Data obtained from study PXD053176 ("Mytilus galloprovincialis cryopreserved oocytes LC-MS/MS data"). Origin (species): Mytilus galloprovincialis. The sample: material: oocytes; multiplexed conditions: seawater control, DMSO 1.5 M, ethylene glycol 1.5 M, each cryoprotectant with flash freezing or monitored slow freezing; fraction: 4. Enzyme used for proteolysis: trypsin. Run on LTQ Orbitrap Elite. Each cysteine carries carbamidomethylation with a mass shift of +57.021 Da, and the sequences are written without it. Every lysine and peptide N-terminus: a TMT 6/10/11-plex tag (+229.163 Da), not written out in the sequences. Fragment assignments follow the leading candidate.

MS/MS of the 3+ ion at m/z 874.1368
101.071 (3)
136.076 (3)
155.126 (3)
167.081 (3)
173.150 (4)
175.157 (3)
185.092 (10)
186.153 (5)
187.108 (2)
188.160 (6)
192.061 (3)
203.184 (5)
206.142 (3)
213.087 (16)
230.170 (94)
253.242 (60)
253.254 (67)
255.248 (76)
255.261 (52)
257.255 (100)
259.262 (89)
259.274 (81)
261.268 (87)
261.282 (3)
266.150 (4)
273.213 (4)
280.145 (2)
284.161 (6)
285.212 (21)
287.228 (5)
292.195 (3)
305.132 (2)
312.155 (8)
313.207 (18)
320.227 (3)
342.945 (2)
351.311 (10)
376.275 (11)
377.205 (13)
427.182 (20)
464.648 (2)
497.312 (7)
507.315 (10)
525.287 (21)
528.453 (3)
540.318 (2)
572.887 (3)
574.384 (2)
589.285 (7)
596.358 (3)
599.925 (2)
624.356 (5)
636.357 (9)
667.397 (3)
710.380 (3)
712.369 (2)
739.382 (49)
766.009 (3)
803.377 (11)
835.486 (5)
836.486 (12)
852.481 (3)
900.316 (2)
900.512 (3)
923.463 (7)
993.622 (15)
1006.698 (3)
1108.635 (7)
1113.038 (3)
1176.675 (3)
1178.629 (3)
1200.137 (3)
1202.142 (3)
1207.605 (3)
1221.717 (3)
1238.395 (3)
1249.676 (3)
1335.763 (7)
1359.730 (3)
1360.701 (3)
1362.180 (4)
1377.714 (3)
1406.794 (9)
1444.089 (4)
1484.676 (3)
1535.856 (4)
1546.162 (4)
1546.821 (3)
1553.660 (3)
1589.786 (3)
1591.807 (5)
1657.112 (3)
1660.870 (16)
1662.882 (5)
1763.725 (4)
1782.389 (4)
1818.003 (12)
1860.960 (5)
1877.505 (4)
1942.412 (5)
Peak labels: {"y1": 376.275, "y2": 507.315, "y3": 636.357, "y4": 993.622, "y4++": 497.312, "y5": 1108.635, "y6": 1221.717, "y7": 1335.763, "y8": 1406.794, "y12": 1818.003, "b1": 377.205, "b3": 589.285, "b5": 803.377, "y11-NH3++": 852.481, "y12-H2O++": 900.512, "b3-CH4SO": 525.287, "b4-CH4SO": 624.356, "b5-CH4SO": 739.382, "b7-CH4SO": 923.463, "immonium Q": 101.071, "cleaved tag": 230.170}
First choice: M[Oxidation]PDVDPSVQANLDKEMK
Probability correct: 90%
Theoretical neutral mass: 2619.3857 Da | Mass error: +1.1 ppm | Intensity explained: 24% | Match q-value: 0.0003 | Observed mass: 2619.389 Da | Order not fixed by the main ion series: P2-D3, V4-D5, P6-Q9